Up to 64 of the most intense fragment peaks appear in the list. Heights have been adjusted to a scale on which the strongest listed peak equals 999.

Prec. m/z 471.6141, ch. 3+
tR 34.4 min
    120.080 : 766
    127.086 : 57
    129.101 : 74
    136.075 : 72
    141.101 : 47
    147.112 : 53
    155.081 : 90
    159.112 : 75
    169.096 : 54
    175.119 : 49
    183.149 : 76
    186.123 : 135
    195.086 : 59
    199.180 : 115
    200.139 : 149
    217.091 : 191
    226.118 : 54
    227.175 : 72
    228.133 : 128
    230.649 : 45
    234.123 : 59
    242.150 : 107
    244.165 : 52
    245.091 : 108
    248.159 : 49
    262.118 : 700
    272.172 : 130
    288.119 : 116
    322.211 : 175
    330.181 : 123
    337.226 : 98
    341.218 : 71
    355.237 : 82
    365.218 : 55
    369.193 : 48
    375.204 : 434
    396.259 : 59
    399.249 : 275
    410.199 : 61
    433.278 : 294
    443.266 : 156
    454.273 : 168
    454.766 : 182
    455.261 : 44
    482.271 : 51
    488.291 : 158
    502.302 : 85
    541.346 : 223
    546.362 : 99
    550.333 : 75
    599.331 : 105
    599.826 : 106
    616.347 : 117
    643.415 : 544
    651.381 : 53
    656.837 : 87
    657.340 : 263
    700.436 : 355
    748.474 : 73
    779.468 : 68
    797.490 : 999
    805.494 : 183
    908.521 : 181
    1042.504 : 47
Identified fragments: immonium F = 120.080, int. PG-CO = 127.086, y1-H2O = 129.101, y1 = 147.112, int. PG = 155.081, int. II-CO = 199.180, int. NI-CO = 200.139, int. QP = 226.118, int. II = 227.175, int. NI = 228.133, a2 = 234.123, int. IQ = 242.150, b2-NH3 = 245.091, y2 = 248.159, b2 = 262.118, y5++ = 322.211, int. NII = 341.218, int. IIQ = 355.237, int. PGPI = 365.218, b3 = 375.204, int. PIK(+57.02) = 396.259, y7++ = 399.249, y3 = 433.278, y8-H2O++ = 454.273, y8-NH3++ = 454.766, b4 = 488.291, y4 = 546.362, int. PGPIK(+57.02) = 550.333, b5 = 616.347, y5 = 643.415, int. PGPIK(+57.02)T = 651.381, y6 = 700.436, y7 = 797.490, y8-NH3 = 908.521
Candidates, best first:
#1 FNIIQPGPIK(+57.02)TK | probable
Modifications: carbamidomethylation on K10; Formula: C66H109N17O17; Calculated monoisotopic mass: 1411.8187 Da; Intensity explained: 70%; Backbone bonds with an ion: 10 of 11; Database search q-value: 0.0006; From protein: 2,4-dienoyl-CoA reductase [(3E)-enoyl-CoA-producing], mitochondrial (Decr1, Q9CQ62); Location: 235-246; Species: Mus musculus; Stretches of unproven order: F1-N2

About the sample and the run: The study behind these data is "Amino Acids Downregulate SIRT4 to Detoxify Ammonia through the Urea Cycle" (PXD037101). The sample analysed here came from Mus musculus. Conditions of this sample: material: liver; extract: carbamyl-lysine peptide immunoenrichment. The proteins had been digested by trypsin. Run on Orbitrap Fusion Lumos, fragmented with HCD.